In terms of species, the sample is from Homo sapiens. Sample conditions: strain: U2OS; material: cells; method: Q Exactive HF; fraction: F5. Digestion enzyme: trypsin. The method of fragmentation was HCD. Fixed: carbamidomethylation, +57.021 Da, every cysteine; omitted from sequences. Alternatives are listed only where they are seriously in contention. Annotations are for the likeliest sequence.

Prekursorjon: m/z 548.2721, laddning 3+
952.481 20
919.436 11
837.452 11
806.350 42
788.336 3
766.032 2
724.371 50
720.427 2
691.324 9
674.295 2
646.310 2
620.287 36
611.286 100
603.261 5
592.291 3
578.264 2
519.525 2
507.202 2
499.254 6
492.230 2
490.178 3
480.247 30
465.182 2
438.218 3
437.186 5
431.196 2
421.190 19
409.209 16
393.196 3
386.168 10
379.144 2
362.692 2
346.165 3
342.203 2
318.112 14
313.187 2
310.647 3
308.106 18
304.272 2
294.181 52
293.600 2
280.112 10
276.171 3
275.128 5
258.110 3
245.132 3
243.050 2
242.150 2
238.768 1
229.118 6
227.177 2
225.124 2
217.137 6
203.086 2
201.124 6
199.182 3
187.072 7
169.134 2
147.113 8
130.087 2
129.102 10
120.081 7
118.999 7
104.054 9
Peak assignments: imm M = 104.05 | imm F = 120.08 | y1-H2O = 129.10 | y1-NH3 = 130.09 | y1 = 147.11 | int(AD) = 187.07 | int(LL-CO) = 199.18 | int(DL-CO) = 201.12 | int(MA) = 203.09 | int(LM-CO) = 217.14 | int(LL) = 227.18 | int(DL) = 229.12 | int(IQ) = 242.15 | int(LM) = 245.13 | int(AAD) = 258.11 | y2-H2O = 276.17 | a2 = 280.11 | y2 = 294.18 | b2 = 308.11 | int(IQA) = 313.19 | int(MAD) = 318.11 | int(DLL) = 342.20 | y6 2+ = 362.69 | int(QAAD) = 386.17 | a3 = 393.20 | y3 = 409.21 | b3 = 421.19 | int(LMAD) = 431.20 | int(MADF) = 465.18 | y4 = 480.25 | a5 = 592.29 | b5-NH3 = 603.26 | y5 = 611.29 | b5 = 620.29 | b6-NH3 = 674.30 | b6 = 691.32 | y6 = 724.37 | b7-H2O = 788.34 | b7 = 806.35 | y7 = 837.45 | b8 = 919.44 | y8 = 952.48
Peptide call: CFIQAADLLMADFK, 99%
Modifications: only the fixed ones; Monoisotopic mass: 1641.7895 Da; Mass error: +3.0 ppm; Bond coverage: 11 of 13; From protein: E3 ubiquitin-protein ligase RNF216 (RNF216, Q9NWF9); Location: 370-383; Protein's organism: Homo sapiens; Observed mass: 1641.794 Da